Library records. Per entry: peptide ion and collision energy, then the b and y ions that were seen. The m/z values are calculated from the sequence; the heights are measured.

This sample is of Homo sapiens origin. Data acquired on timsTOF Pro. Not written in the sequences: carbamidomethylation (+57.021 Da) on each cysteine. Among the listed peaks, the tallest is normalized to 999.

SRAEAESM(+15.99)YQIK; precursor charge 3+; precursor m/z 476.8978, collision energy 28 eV
260.1969	338	y2
388.2554	708	y3
444.2201	258	b4
515.2573	999	b5
551.3188	327	y4
644.2998	247	b6
671.3270	447	y11(2+)
698.3542	334	y5
731.3318	65	b7
785.3862	334	y6

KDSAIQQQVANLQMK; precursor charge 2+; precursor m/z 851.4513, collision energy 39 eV
402.1983	250	b4
515.2824	585	b5
643.3409	408	b6
704.3760	999	y6
803.4444	591	y7
931.5030	402	y8
1059.5615	390	y9
1187.6201	201	y10
1424.7493	384	b13

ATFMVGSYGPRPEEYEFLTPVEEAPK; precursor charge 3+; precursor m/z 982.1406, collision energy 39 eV
244.1656	169	y2
315.2027	284	y3
320.1605	262	b3
385.2082	289	y7(2+)
435.7320	246	y8(2+)
444.2453	174	y4
451.2010	157	b4
492.2740	274	y9(2+)
550.2694	529	b5
565.8082	215	y10(2+)
573.2878	272	y5
584.2844	312	b11(2+)
607.2908	236	b6
672.3563	181	y6
694.3229	365	b7
761.8534	193	b14(2+)
769.4091	999	y7
857.3862	21	b8
870.4567	429	y8
889.4302	250	y15(2+)
907.9064	289	b16(2+)
981.4406	165	b17(2+)
983.5408	186	y9
1016.0071	277	y17(2+)
1037.9825	160	b18(2+)
1044.5178	613	y18(2+)
1088.5065	167	b19(2+)
1126.0496	308	y19(2+)
1130.6093	174	y10
1167.5615	45	b11
1169.5656	184	y20(2+)
1198.0763	737	y21(2+)
1247.6105	327	y22(2+)
1259.6519	169	y11
1264.6143	138	b12
1313.1307	179	y23(2+)
1386.6649	246	y24(2+)
1437.1887	207	y25(2+)

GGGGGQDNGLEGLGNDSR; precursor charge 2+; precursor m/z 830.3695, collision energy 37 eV
491.2209	579	y4
529.2001	880	b7
548.2423	174	y5
661.3264	690	y6
718.3478	999	y7
847.3904	262	y8
999.4127	626	b12
1112.4967	270	b13

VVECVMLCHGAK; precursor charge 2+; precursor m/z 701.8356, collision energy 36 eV
488.2173	999	b4
572.2609	874	y5
587.2858	678	b5
685.3450	80	y6
816.3855	357	y7
915.4539	392	y8
1075.4845	589	y9
1204.5271	553	y10
1303.5956	214	y11

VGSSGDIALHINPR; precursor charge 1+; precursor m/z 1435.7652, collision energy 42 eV
272.1717	652	y2
386.2146	999	y3
499.2987	704	y4
749.4417	252	y6
933.5629	662	y8
937.4738	515	b10